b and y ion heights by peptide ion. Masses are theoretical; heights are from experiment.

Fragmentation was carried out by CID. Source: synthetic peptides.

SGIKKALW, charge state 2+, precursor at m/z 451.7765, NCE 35
• 145.061, 2 (b2)
• 205.097, 51 (y1)
• 258.145, 4 (b3)
• 318.181, 15 (y2)
• 323.208, 2 (y5++)
• 349.732, 20 (b7++)
• 379.750, 21 (y6++)
• 386.240, 4 (b4)
• 408.261, 24 (y7++)
• 514.335, 9 (b5)
• 517.313, 16 (y4)
• 585.372, 15 (b6)
• 645.408, 39 (y5)
• 698.456, 100 (b7)
• 758.492, 4 (y6)

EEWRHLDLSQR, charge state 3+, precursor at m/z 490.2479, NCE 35
• 366.206, 12 (y6++)
• 369.670, 12 (b5++)
• 390.210, 29 (y3)
• 426.212, 25 (b6++)
• 434.735, 8 (y7++)
• 483.725, 4 (b7++)
• 503.294, 62 (y4)
• 512.786, 8 (y8++)
• 540.267, 8 (b8++)
• 583.783, 8 (b9++)
• 605.826, 38 (y9++)
• 618.321, 100 (y5)
• 670.347, 8 (y10++)
• 731.405, 17 (y6)
• 738.332, 17 (b5)

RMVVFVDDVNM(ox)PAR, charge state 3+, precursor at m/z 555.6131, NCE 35
• 175.119, 6 (y1)
• 243.646, 2 (b4++)
• 246.156, 5 (y2)
• 288.149, 2 (b2)
• 302.647, 17 (y5++)
• 317.181, 3 (b5++)
• 343.209, 75 (y3)
• 352.181, 11 (y6++)
• 366.715, 20 (b6++)
• 387.217, 4 (b3)
• 409.695, 7 (y7++)
• 424.228, 12 (b7++)
• 467.208, 21 (y8++)
• 481.742, 18 (b8++)
• 486.286, 14 (b4)
• 490.244, 25 (y4)
• 516.743, 27 (y9++)
• 531.276, 55 (b9++)
• 588.298, 23 (b10++)
• 590.277, 3 (y10++)
• 604.287, 100 (y5)
• 633.354, 35 (b5)
• 639.811, 3 (y11++)
• 661.815, 70 (b11++)
• 703.356, 30 (y6)
• 710.342, 2 (b12++)
• 732.423, 25 (b6)
• 745.860, 25 (b13++)
• 818.383, 10 (y7)
• 847.449, 9 (b7)
• 933.409, 15 (y8)
• 962.476, 36 (b8)
• 1032.478, 1 (y9)
• 1061.545, 8 (b9)
• 1175.588, 2 (b10)